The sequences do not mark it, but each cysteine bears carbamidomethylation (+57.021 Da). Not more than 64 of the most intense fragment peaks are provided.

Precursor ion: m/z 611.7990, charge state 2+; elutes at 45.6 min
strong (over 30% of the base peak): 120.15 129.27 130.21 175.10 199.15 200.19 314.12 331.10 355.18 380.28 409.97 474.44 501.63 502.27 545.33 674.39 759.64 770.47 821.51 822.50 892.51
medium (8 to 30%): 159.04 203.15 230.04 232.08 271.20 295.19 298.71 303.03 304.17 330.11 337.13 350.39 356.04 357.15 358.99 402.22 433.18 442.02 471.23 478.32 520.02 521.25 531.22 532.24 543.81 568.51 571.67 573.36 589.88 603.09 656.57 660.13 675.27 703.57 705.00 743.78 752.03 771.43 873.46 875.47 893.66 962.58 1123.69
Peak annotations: y2+ = 304.17; y4+ = 474.44; y5+ = 545.33; y6+ = 674.39; y7+ = 821.51; y8+ = 892.51; b2+ = 203.15; b3+ = 331.10; b4+ = 402.22; y8-NH3+ = 875.47; b3-NH3+ = 314.12; b5-H2O+ = 531.22; a5+ = 521.25; a2+ or y1+ = 175.10; parent-H2O++ = 603.09; immonium F = 120.15; y6+ 13C = 675.27; y7+ 13C = 822.50; y8+ 13C = 893.66
Sequence: MAQAFEAGLER (firm)
Modifications: none; Formula: C52H83N15O17S; Mass error: +1.8 ppm; Explained intensity: 41%; Source protein: Amidase, hydantoinase/carbamoylase family (Mchl_1455, B7KRX0); Location: 317-327; Species: Methylorubrum extorquens; Measured neutral mass: 1221.583 Da

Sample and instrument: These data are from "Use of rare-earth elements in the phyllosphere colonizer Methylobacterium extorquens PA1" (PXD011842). The sample originates from Methylorubrum extorquens PA1. The sample: strain: PA1; material: bacterial cells. Proteins were digested with trypsin. MS instrument: Orbitrap Fusion | fragmentation: HCD. Fragments were measured at unit resolution, so match them within 0.5 m/z.